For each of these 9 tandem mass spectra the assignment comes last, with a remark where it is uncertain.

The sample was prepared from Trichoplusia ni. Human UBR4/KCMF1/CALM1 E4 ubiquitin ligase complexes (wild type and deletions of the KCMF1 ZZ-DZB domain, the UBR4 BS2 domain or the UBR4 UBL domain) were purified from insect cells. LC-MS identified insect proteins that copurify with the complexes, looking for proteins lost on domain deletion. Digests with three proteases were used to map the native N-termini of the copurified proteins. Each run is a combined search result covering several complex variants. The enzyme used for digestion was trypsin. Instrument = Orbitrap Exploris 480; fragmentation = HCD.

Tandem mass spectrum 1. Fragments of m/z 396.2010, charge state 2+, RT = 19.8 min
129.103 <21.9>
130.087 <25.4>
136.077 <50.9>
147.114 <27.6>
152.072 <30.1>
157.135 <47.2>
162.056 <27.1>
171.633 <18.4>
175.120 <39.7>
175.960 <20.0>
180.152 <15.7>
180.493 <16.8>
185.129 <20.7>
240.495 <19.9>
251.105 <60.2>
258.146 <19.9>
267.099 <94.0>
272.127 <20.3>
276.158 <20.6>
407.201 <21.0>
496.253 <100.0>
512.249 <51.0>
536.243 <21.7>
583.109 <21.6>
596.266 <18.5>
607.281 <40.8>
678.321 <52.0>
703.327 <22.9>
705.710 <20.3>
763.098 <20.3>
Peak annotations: y1 +K 147.114; y2 +E 276.158; y3 +M 407.201; y4 +E 536.243; y5 +A 607.281; y6 +A 678.321; b2 +LA 185.129; y1-H2O 129.103; y1-NH3 130.087; y2-H2O 258.146; a2 157.135; AAE internal 272.127
Proposed peptide: LAAEMEK (firm)
Monoisotopic mass: 790.3895 Da
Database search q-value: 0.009
Observed mass: 790.387 Da
Residues whose order the peaks leave open: none

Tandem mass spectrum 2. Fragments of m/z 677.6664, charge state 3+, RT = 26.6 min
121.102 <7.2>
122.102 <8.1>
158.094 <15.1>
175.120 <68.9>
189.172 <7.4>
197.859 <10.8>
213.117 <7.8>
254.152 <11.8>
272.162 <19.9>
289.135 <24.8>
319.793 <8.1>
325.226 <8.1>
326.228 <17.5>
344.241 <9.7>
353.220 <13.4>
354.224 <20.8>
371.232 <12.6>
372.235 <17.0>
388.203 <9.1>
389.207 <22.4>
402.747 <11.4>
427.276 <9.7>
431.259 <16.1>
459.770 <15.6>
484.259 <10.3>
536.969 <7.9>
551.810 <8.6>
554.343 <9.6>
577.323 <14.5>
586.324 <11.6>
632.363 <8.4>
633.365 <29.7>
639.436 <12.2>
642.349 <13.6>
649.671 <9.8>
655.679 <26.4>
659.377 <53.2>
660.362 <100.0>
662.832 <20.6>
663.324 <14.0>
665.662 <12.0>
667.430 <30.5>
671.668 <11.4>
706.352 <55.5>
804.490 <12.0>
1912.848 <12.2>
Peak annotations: no assignments
Proposed peptide: unidentified
Observed mass: 2029.977 Da

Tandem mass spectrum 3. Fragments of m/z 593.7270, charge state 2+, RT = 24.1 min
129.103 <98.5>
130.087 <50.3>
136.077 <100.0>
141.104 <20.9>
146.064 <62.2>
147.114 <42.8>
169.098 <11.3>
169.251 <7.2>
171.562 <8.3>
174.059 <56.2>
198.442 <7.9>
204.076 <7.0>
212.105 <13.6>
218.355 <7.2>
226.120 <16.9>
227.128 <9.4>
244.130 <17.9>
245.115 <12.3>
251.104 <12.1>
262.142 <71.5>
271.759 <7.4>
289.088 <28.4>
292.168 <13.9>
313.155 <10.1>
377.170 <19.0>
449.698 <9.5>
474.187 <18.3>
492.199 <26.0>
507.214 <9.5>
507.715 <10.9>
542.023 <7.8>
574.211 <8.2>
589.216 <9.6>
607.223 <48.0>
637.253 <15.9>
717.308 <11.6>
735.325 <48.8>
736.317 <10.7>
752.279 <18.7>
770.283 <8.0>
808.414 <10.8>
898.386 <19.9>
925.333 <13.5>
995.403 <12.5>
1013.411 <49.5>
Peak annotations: no assignments
Proposed peptide: unassigned
Observed mass: 1185.439 Da

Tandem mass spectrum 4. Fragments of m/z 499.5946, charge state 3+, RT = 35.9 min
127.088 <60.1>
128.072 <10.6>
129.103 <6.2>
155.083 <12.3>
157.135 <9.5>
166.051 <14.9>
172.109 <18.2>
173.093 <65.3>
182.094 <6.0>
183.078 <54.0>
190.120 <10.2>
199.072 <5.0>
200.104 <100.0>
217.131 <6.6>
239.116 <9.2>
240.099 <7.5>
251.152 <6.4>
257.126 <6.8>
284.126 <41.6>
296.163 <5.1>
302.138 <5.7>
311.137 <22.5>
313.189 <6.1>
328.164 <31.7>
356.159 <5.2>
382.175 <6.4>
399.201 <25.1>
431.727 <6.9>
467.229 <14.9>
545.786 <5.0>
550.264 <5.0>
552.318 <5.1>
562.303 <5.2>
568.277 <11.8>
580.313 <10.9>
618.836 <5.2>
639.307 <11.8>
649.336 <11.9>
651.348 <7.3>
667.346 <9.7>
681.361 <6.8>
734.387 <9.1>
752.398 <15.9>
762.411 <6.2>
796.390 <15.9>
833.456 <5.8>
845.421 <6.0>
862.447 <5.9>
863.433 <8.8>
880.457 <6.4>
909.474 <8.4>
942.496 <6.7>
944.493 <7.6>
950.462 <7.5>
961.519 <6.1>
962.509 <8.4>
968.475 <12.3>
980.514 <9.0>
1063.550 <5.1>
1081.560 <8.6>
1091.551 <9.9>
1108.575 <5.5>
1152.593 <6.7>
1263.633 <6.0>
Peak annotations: no assignments
Proposed peptide: unknown
Observed mass: 1495.762 Da

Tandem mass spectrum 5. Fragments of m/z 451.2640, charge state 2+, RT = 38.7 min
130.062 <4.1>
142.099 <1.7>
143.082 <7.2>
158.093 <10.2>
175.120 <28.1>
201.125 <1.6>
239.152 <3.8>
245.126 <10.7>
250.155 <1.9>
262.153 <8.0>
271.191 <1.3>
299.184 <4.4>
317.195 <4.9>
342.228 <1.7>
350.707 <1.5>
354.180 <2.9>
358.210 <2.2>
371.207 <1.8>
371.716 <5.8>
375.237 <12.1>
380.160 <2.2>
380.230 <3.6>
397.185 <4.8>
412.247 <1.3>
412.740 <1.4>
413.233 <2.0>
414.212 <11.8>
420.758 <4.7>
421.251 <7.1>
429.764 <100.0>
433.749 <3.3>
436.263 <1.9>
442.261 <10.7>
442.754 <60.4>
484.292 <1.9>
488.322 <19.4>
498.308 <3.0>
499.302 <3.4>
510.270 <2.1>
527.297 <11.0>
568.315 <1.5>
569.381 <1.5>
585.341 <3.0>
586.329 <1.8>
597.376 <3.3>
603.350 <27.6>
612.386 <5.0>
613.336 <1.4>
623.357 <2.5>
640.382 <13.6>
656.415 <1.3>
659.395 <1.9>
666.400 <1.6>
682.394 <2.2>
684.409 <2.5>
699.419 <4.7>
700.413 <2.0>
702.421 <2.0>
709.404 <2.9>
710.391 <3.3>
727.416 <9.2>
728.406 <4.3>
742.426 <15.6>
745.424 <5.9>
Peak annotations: no assignments
Proposed peptide: not identified
Observed mass: 900.513 Da

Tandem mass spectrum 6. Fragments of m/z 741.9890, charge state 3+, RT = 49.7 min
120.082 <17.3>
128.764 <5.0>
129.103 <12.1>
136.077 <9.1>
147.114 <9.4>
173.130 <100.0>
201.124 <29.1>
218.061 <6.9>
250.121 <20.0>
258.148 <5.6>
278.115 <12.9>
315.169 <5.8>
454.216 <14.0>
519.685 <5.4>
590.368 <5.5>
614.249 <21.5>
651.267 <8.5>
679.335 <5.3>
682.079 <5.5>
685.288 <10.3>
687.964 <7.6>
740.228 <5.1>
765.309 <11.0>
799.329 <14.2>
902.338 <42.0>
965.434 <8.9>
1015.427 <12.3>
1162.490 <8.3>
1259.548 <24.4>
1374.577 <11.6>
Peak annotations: no assignments
Proposed peptide: unidentified
Observed mass: 2222.945 Da

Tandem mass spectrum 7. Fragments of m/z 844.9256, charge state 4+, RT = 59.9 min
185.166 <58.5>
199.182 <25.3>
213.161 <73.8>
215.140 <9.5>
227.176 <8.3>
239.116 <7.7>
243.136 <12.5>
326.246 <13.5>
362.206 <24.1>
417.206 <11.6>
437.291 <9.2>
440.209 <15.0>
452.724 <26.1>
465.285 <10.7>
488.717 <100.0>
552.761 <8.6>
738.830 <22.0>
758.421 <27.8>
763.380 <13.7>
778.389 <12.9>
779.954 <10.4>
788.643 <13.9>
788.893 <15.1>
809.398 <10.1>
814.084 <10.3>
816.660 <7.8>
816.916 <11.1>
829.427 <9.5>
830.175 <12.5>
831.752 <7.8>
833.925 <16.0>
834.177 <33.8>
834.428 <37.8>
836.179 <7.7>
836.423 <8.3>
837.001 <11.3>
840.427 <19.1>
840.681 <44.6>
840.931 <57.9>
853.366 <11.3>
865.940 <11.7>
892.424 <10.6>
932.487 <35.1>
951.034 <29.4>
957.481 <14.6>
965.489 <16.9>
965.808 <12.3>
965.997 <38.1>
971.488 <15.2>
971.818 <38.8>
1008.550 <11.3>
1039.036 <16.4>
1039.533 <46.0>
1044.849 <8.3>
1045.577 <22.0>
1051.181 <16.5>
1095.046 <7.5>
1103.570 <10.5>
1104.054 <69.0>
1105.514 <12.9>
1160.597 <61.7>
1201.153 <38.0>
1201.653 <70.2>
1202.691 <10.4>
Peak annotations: no assignments
Proposed peptide: not identified
Observed mass: 3375.673 Da

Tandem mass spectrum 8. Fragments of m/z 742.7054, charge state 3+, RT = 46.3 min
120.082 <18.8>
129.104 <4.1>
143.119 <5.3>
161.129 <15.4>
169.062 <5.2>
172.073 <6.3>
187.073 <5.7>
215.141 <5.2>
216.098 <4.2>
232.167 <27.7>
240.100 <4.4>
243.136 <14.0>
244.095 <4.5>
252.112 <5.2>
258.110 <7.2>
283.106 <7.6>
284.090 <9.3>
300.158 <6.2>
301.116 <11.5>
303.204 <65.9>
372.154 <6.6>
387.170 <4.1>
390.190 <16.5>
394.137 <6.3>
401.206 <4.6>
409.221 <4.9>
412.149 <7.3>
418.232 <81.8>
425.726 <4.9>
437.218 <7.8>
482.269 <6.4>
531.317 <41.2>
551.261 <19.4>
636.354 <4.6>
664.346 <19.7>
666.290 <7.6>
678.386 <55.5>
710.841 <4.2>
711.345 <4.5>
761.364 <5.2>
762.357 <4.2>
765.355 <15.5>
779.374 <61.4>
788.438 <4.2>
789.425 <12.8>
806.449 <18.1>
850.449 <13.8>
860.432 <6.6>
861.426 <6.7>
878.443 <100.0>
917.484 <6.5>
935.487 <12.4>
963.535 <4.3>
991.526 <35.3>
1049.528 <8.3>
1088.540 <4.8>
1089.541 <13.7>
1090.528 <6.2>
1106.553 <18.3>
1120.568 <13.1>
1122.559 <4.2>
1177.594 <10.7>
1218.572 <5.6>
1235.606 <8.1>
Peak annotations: no assignments
Proposed peptide: unknown
Observed mass: 2225.094 Da

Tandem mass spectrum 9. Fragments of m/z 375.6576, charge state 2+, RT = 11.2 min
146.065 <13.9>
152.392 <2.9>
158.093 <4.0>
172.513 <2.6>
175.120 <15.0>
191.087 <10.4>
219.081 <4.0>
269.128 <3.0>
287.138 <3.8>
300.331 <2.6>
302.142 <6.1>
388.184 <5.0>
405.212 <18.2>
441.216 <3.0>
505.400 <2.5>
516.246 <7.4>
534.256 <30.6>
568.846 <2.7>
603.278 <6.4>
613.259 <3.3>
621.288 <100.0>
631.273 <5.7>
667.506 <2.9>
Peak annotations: no assignments
Proposed peptide: unassigned
Observed mass: 749.301 Da